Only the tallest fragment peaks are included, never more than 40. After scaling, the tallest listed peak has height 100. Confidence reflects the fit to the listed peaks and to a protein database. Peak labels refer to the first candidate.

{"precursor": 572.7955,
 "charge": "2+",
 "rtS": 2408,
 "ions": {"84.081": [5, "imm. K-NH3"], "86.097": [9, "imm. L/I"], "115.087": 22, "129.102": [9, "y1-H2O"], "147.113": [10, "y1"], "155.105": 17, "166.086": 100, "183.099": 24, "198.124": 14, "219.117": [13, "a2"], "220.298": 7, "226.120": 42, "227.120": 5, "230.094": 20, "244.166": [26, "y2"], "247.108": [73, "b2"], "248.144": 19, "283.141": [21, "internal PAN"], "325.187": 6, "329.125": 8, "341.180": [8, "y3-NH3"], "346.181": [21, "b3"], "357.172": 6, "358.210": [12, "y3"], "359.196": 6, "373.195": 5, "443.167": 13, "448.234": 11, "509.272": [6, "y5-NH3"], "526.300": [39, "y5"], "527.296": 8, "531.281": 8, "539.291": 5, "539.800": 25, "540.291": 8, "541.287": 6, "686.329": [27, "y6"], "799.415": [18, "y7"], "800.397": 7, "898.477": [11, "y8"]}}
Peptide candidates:
#1 VM[Oxidation]VIC[Carbamidomethyl]PANPK (very high, 99%)
Mods: oxidation on M2 and carbamidomethylation on C5
Elemental formula: C49H85N13O14S2
Theoretical neutral mass: 1143.5780 Da
Mass error: -1.4 ppm
Intensity explained: 44%
Backbone bonds with an ion: 7 of 9
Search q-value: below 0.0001
Protein: Large ribosomal subunit protein bL36 (rpmJ, P0A495)
Organism: Streptococcus pneumoniae

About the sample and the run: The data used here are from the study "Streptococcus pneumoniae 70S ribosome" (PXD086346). Species: Streptococcus pneumoniae TIGR4. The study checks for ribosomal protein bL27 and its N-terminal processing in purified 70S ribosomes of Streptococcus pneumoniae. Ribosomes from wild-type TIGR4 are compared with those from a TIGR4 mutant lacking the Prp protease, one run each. The sample: strain: TIGR4; material: purified 70S ribosome; genotype: wild type; extract: in-gel trypsin digest, three gel slices. The protease here was trypsin. The measurements were made on Q Exactive HF.